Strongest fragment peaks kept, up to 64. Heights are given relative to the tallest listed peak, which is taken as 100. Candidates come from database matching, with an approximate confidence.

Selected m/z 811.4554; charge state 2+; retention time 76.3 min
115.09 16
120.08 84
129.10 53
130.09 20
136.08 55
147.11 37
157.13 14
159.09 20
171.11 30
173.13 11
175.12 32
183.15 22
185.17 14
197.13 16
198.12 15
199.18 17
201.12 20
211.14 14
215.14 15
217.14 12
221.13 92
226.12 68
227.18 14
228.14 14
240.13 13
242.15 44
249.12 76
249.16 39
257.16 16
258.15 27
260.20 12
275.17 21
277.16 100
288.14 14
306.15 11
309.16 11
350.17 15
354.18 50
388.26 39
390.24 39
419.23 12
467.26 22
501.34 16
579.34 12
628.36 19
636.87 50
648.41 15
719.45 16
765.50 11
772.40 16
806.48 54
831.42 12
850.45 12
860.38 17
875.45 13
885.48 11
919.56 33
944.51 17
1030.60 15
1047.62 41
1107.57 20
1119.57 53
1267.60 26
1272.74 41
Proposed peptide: TFTPQQISAFILQK - 99%
Modifications: none | Molecular formula: C76H120N18O21 | Mass error: +5.4 ppm | Intensity explained: 61% | Bond coverage: 11 of 13 | Neutral mass: 1620.896 Da | Stretches of unproven order: T1-F2, P4-Q5
Explained peaks: imm(F) (120.08) | y1-H2O (129.10) | y1-NH3 (130.09) | y1 (147.11) | internal IS-CO (173.13) | internal PQ-CO (198.12) | internal IL-CO (199.18) | internal IS (201.12) | a2 (221.13) | internal PQ (226.12) | internal IL (227.18) | internal QI (242.15) | b2 (249.12) | y2-H2O (257.16) | y2-NH3 (258.15) | y2 (275.17) | internal SAF-H2O (288.14) | internal SAF (306.15) | b3 (350.17) | internal PQQ (354.18) | y3 (388.26) | internal ISAF (419.23) | internal PQQI (467.26) | y4 (501.34) | y10-H2O^2 (579.34) | y11-NH3^2 (628.36) | y11^2 (636.87) | y5 (648.41) | y6 (719.45) | y7 (806.48) | y8 (919.56) | y9-NH3 (1030.60) | y9 (1047.62) | y11 (1272.74)

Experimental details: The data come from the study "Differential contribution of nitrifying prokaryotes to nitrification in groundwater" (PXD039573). Proteins were subjected to digestion with trypsin. Which instrument and fragmentation? Q Exactive HF and HCD.